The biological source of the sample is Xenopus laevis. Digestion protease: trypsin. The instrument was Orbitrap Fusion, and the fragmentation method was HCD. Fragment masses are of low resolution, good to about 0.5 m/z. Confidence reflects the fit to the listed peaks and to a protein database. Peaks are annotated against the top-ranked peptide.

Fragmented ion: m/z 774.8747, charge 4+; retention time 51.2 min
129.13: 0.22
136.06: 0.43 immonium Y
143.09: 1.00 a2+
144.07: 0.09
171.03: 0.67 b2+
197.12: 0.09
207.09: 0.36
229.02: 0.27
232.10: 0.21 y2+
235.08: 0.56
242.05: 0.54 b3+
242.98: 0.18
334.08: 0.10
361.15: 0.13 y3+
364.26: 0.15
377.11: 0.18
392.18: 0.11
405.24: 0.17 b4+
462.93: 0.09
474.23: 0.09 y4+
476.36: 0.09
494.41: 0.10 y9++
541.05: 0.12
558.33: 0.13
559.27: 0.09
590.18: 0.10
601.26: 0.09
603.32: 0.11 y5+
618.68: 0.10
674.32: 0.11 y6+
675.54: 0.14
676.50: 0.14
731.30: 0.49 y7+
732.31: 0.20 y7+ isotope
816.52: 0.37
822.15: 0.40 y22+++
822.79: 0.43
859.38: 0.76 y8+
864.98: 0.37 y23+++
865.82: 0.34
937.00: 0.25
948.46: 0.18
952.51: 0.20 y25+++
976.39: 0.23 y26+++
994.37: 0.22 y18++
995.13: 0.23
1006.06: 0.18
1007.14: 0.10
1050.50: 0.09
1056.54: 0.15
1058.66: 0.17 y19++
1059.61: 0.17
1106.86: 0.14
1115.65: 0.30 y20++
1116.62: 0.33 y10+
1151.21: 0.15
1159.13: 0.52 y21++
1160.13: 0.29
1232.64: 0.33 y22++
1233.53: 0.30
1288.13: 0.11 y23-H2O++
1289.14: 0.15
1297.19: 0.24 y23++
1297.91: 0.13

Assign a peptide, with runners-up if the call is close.
1) GIAYVEFSNEDEANKALEEKQGAEIEGR (confidence 99%)

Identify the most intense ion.
Peak at m/z 143.09, assigned a2+: the first 2 residues (GI), charge 1+, minus CO.

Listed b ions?
b2, b3 and b4.

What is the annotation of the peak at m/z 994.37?
That peak, m/z 994.37, is y18++: the last 18 residues (DEANKALEEKQGAEIEGR), charge 2+.